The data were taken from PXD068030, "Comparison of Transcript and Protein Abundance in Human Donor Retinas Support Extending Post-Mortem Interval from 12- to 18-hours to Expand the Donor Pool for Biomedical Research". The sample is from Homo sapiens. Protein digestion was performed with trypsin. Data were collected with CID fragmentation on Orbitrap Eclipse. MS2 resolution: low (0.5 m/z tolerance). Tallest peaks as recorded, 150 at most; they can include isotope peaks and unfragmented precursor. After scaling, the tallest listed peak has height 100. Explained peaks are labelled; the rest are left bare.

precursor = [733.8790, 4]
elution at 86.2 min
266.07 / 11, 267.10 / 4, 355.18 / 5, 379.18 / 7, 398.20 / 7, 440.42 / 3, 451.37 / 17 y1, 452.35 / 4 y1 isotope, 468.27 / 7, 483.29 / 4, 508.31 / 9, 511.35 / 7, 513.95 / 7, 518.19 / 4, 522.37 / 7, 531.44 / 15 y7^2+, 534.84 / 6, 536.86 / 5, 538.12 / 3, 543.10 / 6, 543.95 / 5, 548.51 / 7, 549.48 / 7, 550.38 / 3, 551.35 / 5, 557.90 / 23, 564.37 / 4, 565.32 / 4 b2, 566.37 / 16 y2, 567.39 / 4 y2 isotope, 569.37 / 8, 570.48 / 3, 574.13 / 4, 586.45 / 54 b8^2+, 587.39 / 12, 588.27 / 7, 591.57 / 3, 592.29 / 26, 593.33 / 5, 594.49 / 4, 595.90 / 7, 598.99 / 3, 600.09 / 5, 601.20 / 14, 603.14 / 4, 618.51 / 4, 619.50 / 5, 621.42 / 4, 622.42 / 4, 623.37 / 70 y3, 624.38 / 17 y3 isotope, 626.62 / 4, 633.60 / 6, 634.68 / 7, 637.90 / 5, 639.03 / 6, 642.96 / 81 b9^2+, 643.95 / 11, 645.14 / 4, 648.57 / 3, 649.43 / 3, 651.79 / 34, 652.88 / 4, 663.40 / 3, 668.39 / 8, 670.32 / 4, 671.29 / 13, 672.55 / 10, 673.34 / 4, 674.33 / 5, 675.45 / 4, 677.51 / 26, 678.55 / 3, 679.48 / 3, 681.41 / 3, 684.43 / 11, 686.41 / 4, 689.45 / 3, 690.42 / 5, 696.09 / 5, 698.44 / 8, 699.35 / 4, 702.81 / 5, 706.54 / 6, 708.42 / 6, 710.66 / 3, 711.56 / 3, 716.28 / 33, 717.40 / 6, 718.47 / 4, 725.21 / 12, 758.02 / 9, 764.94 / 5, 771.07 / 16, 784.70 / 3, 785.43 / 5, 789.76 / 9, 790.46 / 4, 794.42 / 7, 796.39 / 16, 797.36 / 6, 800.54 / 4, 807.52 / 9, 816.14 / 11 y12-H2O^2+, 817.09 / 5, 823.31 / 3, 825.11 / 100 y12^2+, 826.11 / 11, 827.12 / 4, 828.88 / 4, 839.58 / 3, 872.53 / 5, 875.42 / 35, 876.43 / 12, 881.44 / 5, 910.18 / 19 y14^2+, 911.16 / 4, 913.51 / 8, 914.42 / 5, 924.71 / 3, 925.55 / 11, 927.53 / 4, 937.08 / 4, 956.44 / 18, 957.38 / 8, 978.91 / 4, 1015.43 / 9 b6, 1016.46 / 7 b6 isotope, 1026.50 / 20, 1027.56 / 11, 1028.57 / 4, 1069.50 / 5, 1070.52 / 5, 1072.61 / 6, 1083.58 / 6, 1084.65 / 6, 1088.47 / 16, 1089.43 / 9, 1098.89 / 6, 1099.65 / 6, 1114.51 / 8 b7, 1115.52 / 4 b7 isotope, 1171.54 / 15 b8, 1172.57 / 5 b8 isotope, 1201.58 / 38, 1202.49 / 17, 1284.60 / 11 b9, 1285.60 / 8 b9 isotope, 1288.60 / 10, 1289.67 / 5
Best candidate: (tmtpro)-EMYDDGVGLPFQSQPDLIGDK(tmtpro), probability 99%
Modified residues: a TMTpro tag on the N-terminus and a TMTpro tag on K21; Chemical formula: C118[13C]14H204N26[15N]4O42S; Protein's organism: Homo sapiens; Order taken from the database: E1-M2, Y3-G6, P10-Q14, P15-I18